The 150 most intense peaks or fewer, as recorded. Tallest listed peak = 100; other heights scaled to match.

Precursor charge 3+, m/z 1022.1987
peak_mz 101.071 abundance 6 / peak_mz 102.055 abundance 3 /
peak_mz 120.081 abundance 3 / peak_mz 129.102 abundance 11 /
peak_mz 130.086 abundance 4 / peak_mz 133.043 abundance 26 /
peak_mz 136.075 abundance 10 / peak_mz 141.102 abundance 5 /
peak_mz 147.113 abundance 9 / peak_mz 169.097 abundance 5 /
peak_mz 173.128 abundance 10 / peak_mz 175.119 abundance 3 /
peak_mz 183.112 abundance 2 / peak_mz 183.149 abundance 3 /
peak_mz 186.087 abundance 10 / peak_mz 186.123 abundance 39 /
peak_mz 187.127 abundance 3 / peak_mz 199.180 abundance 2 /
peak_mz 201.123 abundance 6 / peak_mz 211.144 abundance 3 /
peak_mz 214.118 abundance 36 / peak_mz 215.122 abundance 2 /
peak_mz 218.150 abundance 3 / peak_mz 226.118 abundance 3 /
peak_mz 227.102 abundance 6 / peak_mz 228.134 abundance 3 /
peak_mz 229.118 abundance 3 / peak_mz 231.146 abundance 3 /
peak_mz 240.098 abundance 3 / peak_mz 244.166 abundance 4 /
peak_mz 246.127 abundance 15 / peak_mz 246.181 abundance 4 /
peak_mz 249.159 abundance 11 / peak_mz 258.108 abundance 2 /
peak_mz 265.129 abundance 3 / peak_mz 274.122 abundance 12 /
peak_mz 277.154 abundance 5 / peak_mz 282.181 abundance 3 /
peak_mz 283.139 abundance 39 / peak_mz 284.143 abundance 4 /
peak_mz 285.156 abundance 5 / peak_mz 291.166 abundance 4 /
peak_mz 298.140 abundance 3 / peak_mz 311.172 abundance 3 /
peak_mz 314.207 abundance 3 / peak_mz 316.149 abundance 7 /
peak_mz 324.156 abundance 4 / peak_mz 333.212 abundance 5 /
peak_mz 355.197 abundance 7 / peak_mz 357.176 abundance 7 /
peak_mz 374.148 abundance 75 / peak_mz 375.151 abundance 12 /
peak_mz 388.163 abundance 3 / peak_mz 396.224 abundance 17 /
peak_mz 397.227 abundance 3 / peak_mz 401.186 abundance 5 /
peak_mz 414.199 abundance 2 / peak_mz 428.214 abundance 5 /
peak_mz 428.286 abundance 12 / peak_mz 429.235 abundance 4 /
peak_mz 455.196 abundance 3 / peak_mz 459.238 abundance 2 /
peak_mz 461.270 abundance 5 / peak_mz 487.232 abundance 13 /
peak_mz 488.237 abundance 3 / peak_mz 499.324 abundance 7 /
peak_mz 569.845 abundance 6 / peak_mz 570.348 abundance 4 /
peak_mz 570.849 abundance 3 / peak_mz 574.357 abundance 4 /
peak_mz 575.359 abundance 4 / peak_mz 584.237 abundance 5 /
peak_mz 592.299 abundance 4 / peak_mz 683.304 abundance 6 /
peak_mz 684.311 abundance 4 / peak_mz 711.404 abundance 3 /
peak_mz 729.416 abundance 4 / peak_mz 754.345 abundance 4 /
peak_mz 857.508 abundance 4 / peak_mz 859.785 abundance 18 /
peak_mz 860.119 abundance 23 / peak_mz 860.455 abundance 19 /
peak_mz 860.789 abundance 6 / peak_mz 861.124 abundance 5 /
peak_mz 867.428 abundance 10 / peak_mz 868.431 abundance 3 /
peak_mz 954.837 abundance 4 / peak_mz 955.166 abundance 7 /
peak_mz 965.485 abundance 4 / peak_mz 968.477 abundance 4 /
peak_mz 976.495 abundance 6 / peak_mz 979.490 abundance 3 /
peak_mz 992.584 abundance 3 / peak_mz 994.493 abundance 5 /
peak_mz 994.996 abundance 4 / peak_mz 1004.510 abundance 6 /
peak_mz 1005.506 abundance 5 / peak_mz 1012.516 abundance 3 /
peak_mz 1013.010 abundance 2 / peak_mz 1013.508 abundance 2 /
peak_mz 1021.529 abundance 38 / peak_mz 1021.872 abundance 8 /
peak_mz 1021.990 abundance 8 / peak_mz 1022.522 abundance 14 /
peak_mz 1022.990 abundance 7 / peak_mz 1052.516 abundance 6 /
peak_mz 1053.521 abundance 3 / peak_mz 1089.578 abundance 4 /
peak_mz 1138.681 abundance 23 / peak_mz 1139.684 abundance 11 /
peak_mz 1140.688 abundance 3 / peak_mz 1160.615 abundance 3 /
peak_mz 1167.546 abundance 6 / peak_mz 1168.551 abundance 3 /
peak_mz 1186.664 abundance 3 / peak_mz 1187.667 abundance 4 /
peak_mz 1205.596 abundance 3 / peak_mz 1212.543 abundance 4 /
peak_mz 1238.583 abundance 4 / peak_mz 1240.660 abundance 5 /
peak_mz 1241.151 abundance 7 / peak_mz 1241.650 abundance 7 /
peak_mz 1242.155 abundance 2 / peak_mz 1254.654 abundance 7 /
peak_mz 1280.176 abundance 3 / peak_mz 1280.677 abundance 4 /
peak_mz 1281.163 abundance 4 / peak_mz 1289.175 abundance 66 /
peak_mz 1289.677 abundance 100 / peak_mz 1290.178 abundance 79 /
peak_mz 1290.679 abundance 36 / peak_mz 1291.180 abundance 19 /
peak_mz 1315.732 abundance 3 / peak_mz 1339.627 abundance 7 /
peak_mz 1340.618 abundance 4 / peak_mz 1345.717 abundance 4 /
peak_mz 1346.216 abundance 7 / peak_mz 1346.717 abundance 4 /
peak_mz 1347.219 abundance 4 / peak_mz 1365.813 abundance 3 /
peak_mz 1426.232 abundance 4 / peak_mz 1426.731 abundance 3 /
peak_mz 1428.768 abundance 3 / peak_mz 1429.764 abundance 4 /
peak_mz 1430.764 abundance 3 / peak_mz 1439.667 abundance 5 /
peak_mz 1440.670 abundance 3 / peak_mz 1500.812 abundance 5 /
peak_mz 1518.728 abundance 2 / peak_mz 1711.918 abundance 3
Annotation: y(1) at 147.113, y(2) at 218.150, y(4) at 428.286, y(5) at 499.324, y(7) at 729.416, y(8) at 857.508, y(11) at 1138.681, y(11)++ at 569.845, y(13) at 1365.813, y(23)++ at 1240.660, y(24)++ at 1289.175, y(25)++ at 1345.717, b(2) at 214.118, b(3) at 374.148, b(4) at 487.232, y(1)-H2O at 129.102, y(1)-NH3 at 130.086, y(2)-NH3 at 201.123, y(3)-NH3 at 314.207, y(7)-H2O at 711.404, y(24)-H2O++ at 1280.176, a(2) at 186.123, a(4) at 459.238, PA-CO internal at 141.102, PA internal at 169.097, LP-CO internal at 183.149, LP internal at 211.144, PE internal at 227.102, QV internal at 228.134, EV internal at 229.118, C[Carbamidomethyl]L-CO internal at 246.127, C[Carbamidomethyl]L internal at 274.122, PAL internal at 282.181, EAP internal at 298.140, PPE internal at 324.156, QVPA internal at 396.224, PPEM internal at 455.196, PPEME internal at 584.237, PPEMEV internal at 683.304, Imm-Q at 101.071, Imm-E at 102.055, Imm-C(cam) at 133.043, a(2) iso1 at 187.127, b(2) iso1 at 215.122, b(3) iso1 at 375.151, QVPA internal iso1 at 397.227, b(4) iso1 at 488.237, y(11)++ iso1 at 570.348, y(11)++ iso2 at 570.849, PPEMEV internal iso1 at 684.311, y(11) iso1 at 1139.684, y(11) iso2 at 1140.688, y(24)-H2O++ iso1 at 1280.677, y(24)++ iso1 at 1289.677, y(24)++ iso2 at 1290.178, y(24)++ iso3 at 1290.679, y(25)++ iso1 at 1346.216, y(25)++ iso2 at 1346.717, y(25)++ iso3 at 1347.219
First choice: NVC[Carbamidomethyl]LPPEMEVALTEDQVPALKTEAPLAK at M+1
How sure: high
Other contenders: none in contention
Modifications: carbamidomethylation on C3
Intensity explained: 57%
Precursor neutral mass: 3063.574 Da (M+1 peak)

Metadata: This sample is of Homo sapiens origin. Sample conditions: method: strong cation exchange fractionation; extract: strong cation exchange peptide fraction; fraction: SCX fraction 4. Protease: trypsin. The fragmentation method was HCD.